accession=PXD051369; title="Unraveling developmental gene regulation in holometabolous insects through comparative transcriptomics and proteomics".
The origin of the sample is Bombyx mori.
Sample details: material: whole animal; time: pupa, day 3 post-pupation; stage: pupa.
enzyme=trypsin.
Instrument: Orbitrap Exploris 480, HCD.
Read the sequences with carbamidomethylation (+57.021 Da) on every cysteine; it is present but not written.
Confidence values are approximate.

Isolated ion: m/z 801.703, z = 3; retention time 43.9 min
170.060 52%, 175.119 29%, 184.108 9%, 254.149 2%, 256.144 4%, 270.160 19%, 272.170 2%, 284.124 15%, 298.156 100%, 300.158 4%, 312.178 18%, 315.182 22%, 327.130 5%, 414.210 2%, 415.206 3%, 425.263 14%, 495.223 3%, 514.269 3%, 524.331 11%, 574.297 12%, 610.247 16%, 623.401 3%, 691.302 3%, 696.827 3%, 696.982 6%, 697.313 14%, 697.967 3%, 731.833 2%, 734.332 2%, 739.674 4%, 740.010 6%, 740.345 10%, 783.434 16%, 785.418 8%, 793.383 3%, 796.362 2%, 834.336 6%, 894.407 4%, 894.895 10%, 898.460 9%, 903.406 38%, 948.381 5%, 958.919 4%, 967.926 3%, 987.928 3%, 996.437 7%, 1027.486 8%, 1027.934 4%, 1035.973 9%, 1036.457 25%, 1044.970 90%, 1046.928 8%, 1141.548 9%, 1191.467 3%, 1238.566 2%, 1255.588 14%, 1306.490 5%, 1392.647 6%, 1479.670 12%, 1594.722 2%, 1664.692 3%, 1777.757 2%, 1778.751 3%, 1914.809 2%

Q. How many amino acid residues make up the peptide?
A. Peptide length = 20 residues.

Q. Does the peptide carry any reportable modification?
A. None to report.

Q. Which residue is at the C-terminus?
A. Arginine (R)

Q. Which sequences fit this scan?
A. WKPGEPNDSHNNEDCVVIHR [very high, 99%]

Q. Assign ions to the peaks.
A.
175.12 → y1
284.12 → internal PGE
298.16 → b2-NH3
312.18 → y2
315.18 → b2
327.13 → internal PND
425.26 → y3
495.22 → internal PGEPN
524.33 → y4
610.25 → internal PGEPND
623.40 → y5
696.83 → y11++
696.98 → y18+++
697.31 → y18+++ M+1
731.83 → y12-NH3++
739.67 → y19+++
740.01 → y19+++ M+1
740.35 → y12++
783.43 → y6
894.41 → y15-H2O++
894.90 → y15-NH3++
898.46 → y7
903.41 → y15++
958.92 → y16-H2O++
967.93 → y16++
987.93 → y17-NH3++
996.44 → y17++
1036.46 → y18-NH3++
1044.97 → y18++
1141.55 → y9
1238.57 → y10-NH3
1255.59 → y10
1392.65 → y11
1479.67 → y12